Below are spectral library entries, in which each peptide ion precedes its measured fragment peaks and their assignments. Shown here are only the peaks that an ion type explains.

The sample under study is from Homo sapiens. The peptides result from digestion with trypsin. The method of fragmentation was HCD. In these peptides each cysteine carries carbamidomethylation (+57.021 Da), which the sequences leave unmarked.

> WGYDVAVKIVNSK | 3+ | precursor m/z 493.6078
129.1037 63 "y_1-H2O" / 130.0876 8 "y_1-NH3" / 136.0770 32 "Imm-Y" / 143.1192 6 "internal VA-CO" /
147.1144 14 "y_1" / 159.0933 100 "Imm-W" / 171.1143 7 "internal VA" / 187.1095 11 "internal DV-CO" /
193.0990 26 "internal GY-CO" / 215.1051 7 "internal DV" / 216.1356 6 "y_2-H2O" / 221.0941 13 "internal GY" /
234.1473 20 "y_2" / 244.1108 7 "b_2" / 279.1003 8 "internal YD" / 286.1420 11 "internal DVA" /
331.1635 8 "y_3-NH3" / 336.1225 42 "internal GYD" / 336.2091 8 "y_6-NH3++" / 344.7249 14 "y_6++" /
348.1915 30 "y_3" / 394.2570 9 "y_7++" / 429.7774 17 "y_8++" / 435.1930 7 "internal GYDV" /
447.2600 42 "y_4" / 479.3167 31 "y_9++" / 487.9344 80 "precursor-NH3+++" / 536.8276 25 "y_10++" /
560.3463 70 "y_5" / 618.3604 21 "y_11++" / 637.8703 5 "y_12-H2O++" / 646.8707 77 "y_12++" /
670.4277 5 "y_6-H2O" / 671.4217 5 "y_6-NH3" / 688.4413 59 "y_6" / 787.5105 36 "y_7" /
858.5495 44 "y_8" / 957.6174 8 "y_9" / 1072.6429 10 "y_10"
Confidence: 0.99

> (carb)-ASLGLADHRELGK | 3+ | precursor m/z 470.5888
102.0556 6 "Imm-E" / 110.0717 24 "Imm-H" / 115.0505 35 "b_1" / 129.1024 46 "y_1-H2O" /
130.0866 17 "y_1-NH3" / 143.1177 21 "internal LG-CO" / 147.1126 20 "y_1" / 171.1128 13 "internal LG" /
173.1283 26 "internal SL-CO" / 184.0724 9 "b_2-H2O" / 201.1237 4 "internal SL" / 202.0826 22 "b_2" /
204.1347 14 "y_2" / 242.1497 7 "internal GLA" / 258.1451 11 "internal SLG" / 297.1561 8 "b_3-H2O" /
317.2180 7 "y_3" / 370.2155 21 "y_6++" / 427.7265 4 "y_7++" / 454.2440 4 "y_8-H2O++" /
463.2462 22 "y_8++" / 519.7912 13 "y_9++" / 539.2924 18 "y_10-H2O++" / 548.2995 100 "y_10++" /
595.8367 3 "y_11-H2O++" / 596.3335 4 "y_11-NH3++" / 602.3602 8 "y_5" / 604.8414 30 "y_11++" /
639.3506 9 "y_12-H2O++" / 648.3577 40 "y_12++" / 739.4249 27 "y_6" / 854.4448 10 "y_7" /
925.4855 20 "y_8" / 1095.5853 8 "y_10"
Confidence: 0.99

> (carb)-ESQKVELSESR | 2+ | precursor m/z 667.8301
201.1230 7 "internal LS" / 216.0981 11 "internal SQ" / 245.1250 4 "y_2-NH3" / 260.0876 7 "b_2" /
262.1508 49 "y_2" / 344.1942 4 "internal SQK" / 370.1347 4 "b_3-H2O" / 391.1937 8 "y_3" /
443.2621 3 "internal SQKV" / 474.2619 12 "y_8++" / 478.2253 18 "y_4" / 529.2856 4 "y_9-H2O++" /
529.7794 9 "y_9-NH3++" / 581.8061 30 "y_10++" / 591.3098 26 "y_5" / 598.2862 4 "b_5-NH3" /
659.3131 52 "precursor-NH3++" / 702.3409 5 "y_6-H2O" / 720.3525 81 "y_6" / 819.4200 100 "y_7" /
947.5150 56 "y_8" / 1073.5156 9 "b_9" / 1162.6084 8 "y_10"
Confidence: 0.99

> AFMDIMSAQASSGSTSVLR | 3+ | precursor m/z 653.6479
101.0716 21 "Imm-Q" / 104.0535 17 "Imm-M" / 120.0813 100 "Imm-F" / 131.0818 7 "internal SA-CO" /
159.0767 12 "internal SA" / 175.1194 35 "y_1" / 191.1183 65 "a_2" / 200.1034 14 "internal AQ" /
201.1238 19 "internal DI-CO" / 219.1132 46 "b_2" / 229.1188 14 "internal DI" / 247.0751 12 "internal MD" /
287.1357 10 "internal SAQ" / 288.2036 16 "y_2" / 360.1595 14 "internal MDI" / 394.1442 8 "internal FMD" /
465.1813 20 "b_4" / 474.3040 16 "y_4" / 575.3519 18 "y_5" / 578.2633 11 "b_5" /
662.3842 19 "y_6" / 719.4056 55 "y_7" / 806.4373 50 "y_8" / 893.4696 56 "y_9" /
964.5070 39 "y_10" / 1092.5680 9 "y_11"
Confidence: 0.99

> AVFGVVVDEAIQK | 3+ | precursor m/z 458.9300
101.0717 9 "Imm-Q" / 102.0555 11 "Imm-E" / 120.0812 100 "Imm-F" / 129.1025 47 "y_1-H2O" /
130.0865 16 "y_1-NH3" / 143.1181 55 "a_2" / 147.1129 20 "y_1" / 171.1129 19 "b_2" /
257.1606 19 "y_2-H2O" / 258.1448 33 "y_2-NH3" / 275.1714 20 "y_2" / 304.1649 33 "internal VFG" /
316.1144 36 "internal DEA" / 347.2064 7 "a_4" / 375.2009 31 "b_4" / 388.2549 15 "y_3" /
403.2366 7 "internal VFGV" / 415.1825 9 "internal VDEA" / 429.1975 6 "internal DEAI" / 446.2765 15 "a_5" /
474.2714 20 "b_5" / 588.3337 12 "y_5" / 703.3615 31 "y_6" / 802.4337 14 "y_7"
Confidence: 0.90